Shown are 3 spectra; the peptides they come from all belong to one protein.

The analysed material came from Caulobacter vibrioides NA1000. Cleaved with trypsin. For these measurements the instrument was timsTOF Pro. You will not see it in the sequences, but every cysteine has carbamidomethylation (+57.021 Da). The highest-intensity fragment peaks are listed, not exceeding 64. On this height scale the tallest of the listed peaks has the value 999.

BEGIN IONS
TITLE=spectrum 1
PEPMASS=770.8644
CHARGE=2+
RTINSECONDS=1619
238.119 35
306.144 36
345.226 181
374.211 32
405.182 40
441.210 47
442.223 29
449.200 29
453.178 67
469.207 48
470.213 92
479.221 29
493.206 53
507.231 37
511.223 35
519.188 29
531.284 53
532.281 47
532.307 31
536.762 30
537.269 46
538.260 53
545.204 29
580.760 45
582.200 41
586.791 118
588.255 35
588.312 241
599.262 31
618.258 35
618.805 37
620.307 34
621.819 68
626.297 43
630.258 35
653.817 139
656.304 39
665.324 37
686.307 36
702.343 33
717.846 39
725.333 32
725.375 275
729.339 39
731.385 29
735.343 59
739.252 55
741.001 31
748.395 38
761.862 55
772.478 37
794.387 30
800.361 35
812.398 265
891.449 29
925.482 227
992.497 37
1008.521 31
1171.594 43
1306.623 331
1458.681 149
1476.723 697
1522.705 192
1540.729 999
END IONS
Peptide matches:
* AYAYM(ox)LSHGADGLR [0.99]
Ion assignments:
345.226  y3
531.284  y5
588.312  y6
725.375  y7
812.398  y8
925.482  y9
536.762  y10++
1306.623  y12
653.817  y12++
735.343  y13++
306.144  b3
469.207  b4
729.339  b6
794.387  y8-H2O
1008.521  y10-CH4SO
665.324  b6-CH4SO
618.258  b12-H2O++
441.210  a4
761.862  precursor-H2O++
511.223  int YM(ox)LS
545.204  int YAYM(ox)

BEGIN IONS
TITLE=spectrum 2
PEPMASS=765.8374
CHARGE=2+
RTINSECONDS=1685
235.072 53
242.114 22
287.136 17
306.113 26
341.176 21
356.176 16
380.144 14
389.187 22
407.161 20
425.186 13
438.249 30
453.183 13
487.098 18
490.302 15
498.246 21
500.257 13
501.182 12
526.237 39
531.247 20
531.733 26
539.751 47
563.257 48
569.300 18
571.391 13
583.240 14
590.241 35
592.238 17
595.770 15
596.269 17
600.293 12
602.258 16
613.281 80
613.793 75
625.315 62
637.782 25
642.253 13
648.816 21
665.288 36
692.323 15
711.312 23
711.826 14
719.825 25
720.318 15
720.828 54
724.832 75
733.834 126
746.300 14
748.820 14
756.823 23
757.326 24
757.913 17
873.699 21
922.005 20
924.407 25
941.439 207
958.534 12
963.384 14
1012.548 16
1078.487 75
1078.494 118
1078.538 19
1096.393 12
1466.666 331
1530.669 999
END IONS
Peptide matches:
* M(ox)SAFHGQMGMYVR [0.99]
Ion assignments:
625.315  y5
941.439  y8
1078.494  y9
539.751  y9++
613.281  y10++
692.323  y12++
235.072  b2
306.113  b3
453.183  b4
590.241  b5
963.384  b9
924.407  y8-NH3
242.114  b3-CH4SO
425.186  a4
733.834  precursor-CH4SO++
756.823  precursor-H2O++
757.326  precursor-NH3++
1530.669  precursor

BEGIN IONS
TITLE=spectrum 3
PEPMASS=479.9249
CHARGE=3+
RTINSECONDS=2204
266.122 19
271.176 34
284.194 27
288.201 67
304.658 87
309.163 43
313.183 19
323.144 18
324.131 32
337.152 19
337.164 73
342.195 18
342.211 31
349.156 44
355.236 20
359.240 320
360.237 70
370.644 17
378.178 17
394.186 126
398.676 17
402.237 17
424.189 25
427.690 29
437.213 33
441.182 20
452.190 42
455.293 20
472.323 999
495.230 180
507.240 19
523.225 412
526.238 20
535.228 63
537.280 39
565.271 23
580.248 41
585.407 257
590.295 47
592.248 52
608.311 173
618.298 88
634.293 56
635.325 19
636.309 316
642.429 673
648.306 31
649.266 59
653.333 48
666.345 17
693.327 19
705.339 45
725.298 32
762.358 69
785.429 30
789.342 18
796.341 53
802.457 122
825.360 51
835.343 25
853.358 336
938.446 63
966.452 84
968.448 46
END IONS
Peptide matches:
* AGAHGELCGLLAIR [0.99]
Ion assignments:
288.201  y2
359.240  y3
472.323  y4
585.407  y5
642.429  y6
802.457  y7
337.164  b4
394.186  b5
523.225  b6
636.309  b7
796.341  b8
398.676  b8++
853.358  b9
966.452  b10
271.176  y2-NH3
342.211  y3-NH3
455.293  y4-NH3
785.429  y7-NH3
618.298  b7-H2O
835.343  b9-H2O
495.230  a6
608.311  a7
825.360  a9
938.446  a10
284.194  int GLL
323.144  int GAHG
324.131  int HGE
355.236  int GLLA
437.213  int HGEL

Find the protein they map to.
Probable glycine dehydrogenase (decarboxylating) subunit 2 (gcvPB, Q9A354).

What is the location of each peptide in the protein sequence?
AGAHGELCGLLAIR (162-175), MSAFHGQMGMYVR (352-364), AYAYMLSHGADGLR (365-378).

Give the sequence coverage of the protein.
8% of the sequence (41 out of 524 residues).